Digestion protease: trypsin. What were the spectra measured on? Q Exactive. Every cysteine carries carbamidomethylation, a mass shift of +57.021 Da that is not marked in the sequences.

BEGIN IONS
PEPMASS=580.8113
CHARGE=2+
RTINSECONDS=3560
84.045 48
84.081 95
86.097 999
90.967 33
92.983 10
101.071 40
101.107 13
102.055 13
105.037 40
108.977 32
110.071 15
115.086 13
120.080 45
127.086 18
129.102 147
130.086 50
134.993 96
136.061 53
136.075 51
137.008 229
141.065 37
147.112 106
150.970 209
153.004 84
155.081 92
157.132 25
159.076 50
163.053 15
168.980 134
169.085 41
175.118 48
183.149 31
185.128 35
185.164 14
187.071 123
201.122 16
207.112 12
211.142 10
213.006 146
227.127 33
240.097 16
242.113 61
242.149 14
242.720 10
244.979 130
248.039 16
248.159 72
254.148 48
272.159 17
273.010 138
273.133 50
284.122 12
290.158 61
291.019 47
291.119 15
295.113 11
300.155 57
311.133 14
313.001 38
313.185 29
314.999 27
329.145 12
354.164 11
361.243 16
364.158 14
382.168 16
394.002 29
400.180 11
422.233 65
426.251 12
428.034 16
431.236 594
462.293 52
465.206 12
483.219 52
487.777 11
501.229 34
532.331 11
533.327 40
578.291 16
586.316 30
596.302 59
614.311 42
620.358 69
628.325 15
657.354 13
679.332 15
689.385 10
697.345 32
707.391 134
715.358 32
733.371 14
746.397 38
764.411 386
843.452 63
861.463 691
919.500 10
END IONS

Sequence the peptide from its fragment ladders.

The precursor, m/z 580.8113 with charge state 2+, has neutral mass 1159.608 Da.

The y series is read from the C-terminus and starts from water plus a proton (19.018):
y1 147.112: +128.094 = K
y2 248.159: +101.047 = T
y3 361.243: +113.084 = L/I
y4 462.293: +101.050 = T
y5 533.327: +71.034 = A
y6 620.358: +87.031 = S
y7 707.391: +87.033 = S
y8 764.411: +57.020 = G
y9 861.463: +97.052 = P
Gap between the last y ion and the whole peptide (MH+): 299.15 = perhaps L/I + W (order unknown)

b fragments, read from the N-terminus, starting with one proton (1.007):
b? 187.071: +186.064 = perhaps W, or A + D, or E + G (order unknown)
b? 300.155: +113.084 = L/I

Together the steps give <gap 186.064>LPGSSATLTK, with each open stretch written as its mass. I and L are not distinguished.

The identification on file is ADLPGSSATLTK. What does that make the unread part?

186.064 Da is AD, whose residues add up to 186.064.
Whole peptide: calculated 1159.608 Da, measured 1159.608.

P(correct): 99%
Peak identities:
m/z 147.112: y1
m/z 248.159: y2
m/z 361.243: y3
m/z 462.293: y4
m/z 533.327: y5
m/z 620.358: y6
m/z 707.391: y7
m/z 764.411: y8
m/z 861.463: y9
m/z 431.236: y9^2+
m/z 487.777: y10^2+
m/z 187.071: b2
m/z 300.155: b3
m/z 129.102: y1-H2O
m/z 130.086: y1-NH3
m/z 689.385: y7-H2O
m/z 746.397: y8-H2O
m/z 843.452: y9-H2O
m/z 422.233: y9-H2O^2+
m/z 159.076: a2
m/z 272.159: a3
m/z 127.086: PG-CO internal
m/z 155.081: PG internal
m/z 183.149: LP-CO internal
m/z 211.142: LP internal
m/z 242.113: PGS internal
m/z 329.145: PGSS internal
m/z 400.180: PGSSA internal
m/z 501.229: PGSSAT internal
m/z 84.081: K-NH3 immonium
m/z 86.097: L/I immonium
m/z 101.107: K immonium